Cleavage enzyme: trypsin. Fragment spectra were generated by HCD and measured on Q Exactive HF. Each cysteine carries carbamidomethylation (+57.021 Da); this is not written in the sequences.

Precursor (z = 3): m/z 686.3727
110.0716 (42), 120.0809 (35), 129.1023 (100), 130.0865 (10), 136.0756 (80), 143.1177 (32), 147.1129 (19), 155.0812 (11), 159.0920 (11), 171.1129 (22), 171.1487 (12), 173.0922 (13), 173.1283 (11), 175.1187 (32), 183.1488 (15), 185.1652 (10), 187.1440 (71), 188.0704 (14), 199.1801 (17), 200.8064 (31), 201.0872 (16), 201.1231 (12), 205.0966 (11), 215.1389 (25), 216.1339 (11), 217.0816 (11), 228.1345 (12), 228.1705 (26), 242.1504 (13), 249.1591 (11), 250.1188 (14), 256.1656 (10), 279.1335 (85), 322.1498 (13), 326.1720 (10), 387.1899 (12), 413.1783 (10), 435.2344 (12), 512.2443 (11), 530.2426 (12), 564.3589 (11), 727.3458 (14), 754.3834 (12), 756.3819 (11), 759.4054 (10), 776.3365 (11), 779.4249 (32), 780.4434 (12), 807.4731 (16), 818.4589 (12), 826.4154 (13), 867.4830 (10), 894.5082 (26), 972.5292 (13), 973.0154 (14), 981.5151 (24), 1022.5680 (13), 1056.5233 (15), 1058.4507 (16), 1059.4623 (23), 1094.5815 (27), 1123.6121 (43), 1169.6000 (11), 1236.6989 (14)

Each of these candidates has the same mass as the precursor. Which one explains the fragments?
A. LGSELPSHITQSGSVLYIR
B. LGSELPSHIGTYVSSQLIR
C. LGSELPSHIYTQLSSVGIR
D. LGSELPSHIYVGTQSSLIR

Final answer: A, LGSELPSHITQSGSVLYIR.

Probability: 99%
Fragment annotation:
| m/z | ion |
|---|---|
| 110.0716 | imm H |
| 136.0756 | imm Y |
| 143.1177 | a2+ |
| 171.1129 | b2+ |
| 175.1187 | y1+ |
| 322.1498 | internal PSH |
| 387.1899 | b4+ |
| 435.2344 | internal LPSH |
| 564.3589 | y4+ |
| 779.4249 | y14++ |
| 807.4731 | y7+ |
| 894.5082 | y8+ |
| 972.5292 | y18++ |
| 1022.5680 | y9+ |
| 1123.6121 | y10+ |
| 1236.6989 | y11+ |